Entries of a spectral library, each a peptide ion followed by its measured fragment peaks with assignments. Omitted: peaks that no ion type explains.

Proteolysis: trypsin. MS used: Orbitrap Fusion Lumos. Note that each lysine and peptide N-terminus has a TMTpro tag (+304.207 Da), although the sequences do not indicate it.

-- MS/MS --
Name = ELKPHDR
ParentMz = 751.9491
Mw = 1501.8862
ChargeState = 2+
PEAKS
• mz = 175.119, relInt = 88, assignment = y1
• mz = 305.215, relInt = 14, assignment = whole tag
• mz = 434.257, relInt = 33, assignment = b1
• mz = 507.231, relInt = 12, assignment = y4-NH3
• mz = 524.257, relInt = 69, assignment = y4
• mz = 535.325, relInt = 17, assignment = y6 2+
• mz = 547.341, relInt = 14, assignment = b2
• mz = 607.380, relInt = 12, assignment = b5 2+
• mz = 664.894, relInt = 45, assignment = b6 2+
• mz = 742.946, relInt = 29, assignment = parent-H2O 2+
• mz = 743.438, relInt = 100, assignment = parent-NH3 2+
• mz = 956.561, relInt = 14, assignment = y5
• mz = 979.645, relInt = 55, assignment = b3
• mz = 1069.645, relInt = 47, assignment = y6
• mz = 1328.774, relInt = 69, assignment = b6
Conf.: 0.95

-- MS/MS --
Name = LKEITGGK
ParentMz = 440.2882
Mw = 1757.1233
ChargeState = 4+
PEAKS
• mz = 215.139, relInt = 3, assignment = int IT
• mz = 226.163, relInt = 8, assignment = y1 2+
• mz = 254.675, relInt = 10, assignment = y2 2+
• mz = 305.214, relInt = 17, assignment = whole tag
• mz = 390.301, relInt = 3, assignment = a1
• mz = 418.298, relInt = 8, assignment = b1
• mz = 425.804, relInt = 40, assignment = b2 2+
• mz = 451.320, relInt = 17, assignment = y1
• mz = 490.325, relInt = 100, assignment = b3 2+
• mz = 508.341, relInt = 20, assignment = y2
• mz = 546.867, relInt = 17, assignment = b4 2+
• mz = 565.362, relInt = 32, assignment = y3
• mz = 666.408, relInt = 10, assignment = y4
Conf.: 0.99

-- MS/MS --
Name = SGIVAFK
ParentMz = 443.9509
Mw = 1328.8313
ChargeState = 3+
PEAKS
• mz = 120.080, relInt = 28, assignment = imm. F
• mz = 299.697, relInt = 7, assignment = y2 2+
• mz = 305.214, relInt = 4, assignment = whole tag
• mz = 392.246, relInt = 6, assignment = b1
• mz = 421.273, relInt = 1, assignment = a2
• mz = 431.257, relInt = 3, assignment = b2-H2O
• mz = 449.267, relInt = 45, assignment = b2
• mz = 451.319, relInt = 68, assignment = y1
• mz = 534.356, relInt = 31, assignment = a3
• mz = 562.351, relInt = 100, assignment = b3
• mz = 598.387, relInt = 38, assignment = y2
• mz = 633.424, relInt = 4, assignment = a4
• mz = 661.419, relInt = 34, assignment = b4
• mz = 669.424, relInt = 21, assignment = y3
• mz = 732.455, relInt = 10, assignment = b5
Conf.: 0.99

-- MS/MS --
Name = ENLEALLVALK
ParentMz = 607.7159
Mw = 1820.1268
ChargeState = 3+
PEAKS
• mz = 185.165, relInt = 3, assignment = int LV-CO
• mz = 213.160, relInt = 3, assignment = int LV
• mz = 305.214, relInt = 4, assignment = whole tag
• mz = 434.256, relInt = 4, assignment = b1
• mz = 451.319, relInt = 62, assignment = y1
• mz = 548.298, relInt = 22, assignment = b2
• mz = 564.403, relInt = 40, assignment = y2
• mz = 633.387, relInt = 2, assignment = a3
• mz = 635.440, relInt = 48, assignment = y3
• mz = 661.383, relInt = 24, assignment = b3
• mz = 734.508, relInt = 22, assignment = y4
• mz = 790.424, relInt = 29, assignment = b4
• mz = 833.469, relInt = 2, assignment = a5
• mz = 847.592, relInt = 5, assignment = y5
• mz = 861.461, relInt = 100, assignment = b5
• mz = 946.552, relInt = 3, assignment = a6
• mz = 974.545, relInt = 47, assignment = b6
• mz = 1087.625, relInt = 8, assignment = b7
Conf.: 0.99

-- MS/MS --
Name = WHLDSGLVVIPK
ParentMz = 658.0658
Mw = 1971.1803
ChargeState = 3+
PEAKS
• mz = 274.690, relInt = 12, assignment = y2 2+
• mz = 305.214, relInt = 4, assignment = whole tag
• mz = 314.680, relInt = 12, assignment = b2 2+
• mz = 371.221, relInt = 8, assignment = b3 2+
• mz = 373.172, relInt = 2, assignment = int LDSG
• mz = 428.735, relInt = 25, assignment = b4 2+
• mz = 451.319, relInt = 18, assignment = y1
• mz = 463.246, relInt = 5, assignment = b5-H2O 2+
• mz = 472.251, relInt = 11, assignment = b5 2+
• mz = 491.293, relInt = 4, assignment = b1
• mz = 491.756, relInt = 54, assignment = b6-H2O 2+
• mz = 500.761, relInt = 94, assignment = b6 2+
• mz = 548.372, relInt = 100, assignment = y2
• mz = 557.303, relInt = 71, assignment = b7 2+
• mz = 600.357, relInt = 2, assignment = a2
• mz = 606.837, relInt = 23, assignment = b8 2+
• mz = 628.352, relInt = 11, assignment = b2
• mz = 656.372, relInt = 3, assignment = b9 2+
• mz = 661.456, relInt = 11, assignment = y3
• mz = 741.436, relInt = 4, assignment = b3
• mz = 760.523, relInt = 5, assignment = y4
• mz = 856.462, relInt = 3, assignment = b4
• mz = 859.596, relInt = 1, assignment = y5
• mz = 943.493, relInt = 1, assignment = b5
• mz = 1000.515, relInt = 5, assignment = b6
• mz = 1085.610, relInt = 2, assignment = a7
• mz = 1113.600, relInt = 6, assignment = b7
• mz = 1212.669, relInt = 4, assignment = b8
• mz = 1311.739, relInt = 3, assignment = b9
Conf.: 0.99

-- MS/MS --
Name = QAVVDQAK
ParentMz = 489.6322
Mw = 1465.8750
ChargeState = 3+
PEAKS
• mz = 305.214, relInt = 100, assignment = whole tag
• mz = 433.272, relInt = 24, assignment = b1
• mz = 451.319, relInt = 57, assignment = y1
• mz = 504.309, relInt = 64, assignment = b2
• mz = 522.355, relInt = 31, assignment = y2
• mz = 575.384, relInt = 9, assignment = a3
• mz = 603.377, relInt = 53, assignment = b3
• mz = 633.389, relInt = 7, assignment = y3-NH3
• mz = 650.411, relInt = 7, assignment = y3
• mz = 702.446, relInt = 10, assignment = b4
Conf.: 0.99